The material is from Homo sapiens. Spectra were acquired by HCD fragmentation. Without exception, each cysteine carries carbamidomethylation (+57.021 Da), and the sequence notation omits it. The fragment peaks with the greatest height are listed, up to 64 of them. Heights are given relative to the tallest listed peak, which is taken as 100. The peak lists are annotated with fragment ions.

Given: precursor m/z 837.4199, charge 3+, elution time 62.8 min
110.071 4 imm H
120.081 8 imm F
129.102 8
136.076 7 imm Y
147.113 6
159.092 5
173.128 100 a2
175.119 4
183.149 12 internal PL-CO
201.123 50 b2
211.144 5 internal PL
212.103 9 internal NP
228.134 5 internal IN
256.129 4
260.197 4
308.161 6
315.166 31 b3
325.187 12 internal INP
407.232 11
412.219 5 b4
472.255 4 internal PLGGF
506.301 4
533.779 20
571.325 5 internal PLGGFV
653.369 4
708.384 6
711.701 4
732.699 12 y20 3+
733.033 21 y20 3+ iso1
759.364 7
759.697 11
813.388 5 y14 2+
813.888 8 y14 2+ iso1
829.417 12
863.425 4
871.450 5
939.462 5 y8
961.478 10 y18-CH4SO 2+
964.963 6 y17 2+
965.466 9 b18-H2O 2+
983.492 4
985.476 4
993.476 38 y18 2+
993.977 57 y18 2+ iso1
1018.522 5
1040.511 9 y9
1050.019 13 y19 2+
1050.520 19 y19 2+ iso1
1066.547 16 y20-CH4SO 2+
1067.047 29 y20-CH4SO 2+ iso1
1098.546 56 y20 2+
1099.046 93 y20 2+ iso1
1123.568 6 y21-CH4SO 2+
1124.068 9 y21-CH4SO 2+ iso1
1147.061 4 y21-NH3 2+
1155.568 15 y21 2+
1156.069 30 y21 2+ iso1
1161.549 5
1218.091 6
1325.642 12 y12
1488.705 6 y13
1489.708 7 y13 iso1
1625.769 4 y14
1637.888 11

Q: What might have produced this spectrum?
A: SINPLGGFVHYGEVTNDFVM(ox)LKG (near certain, 99%)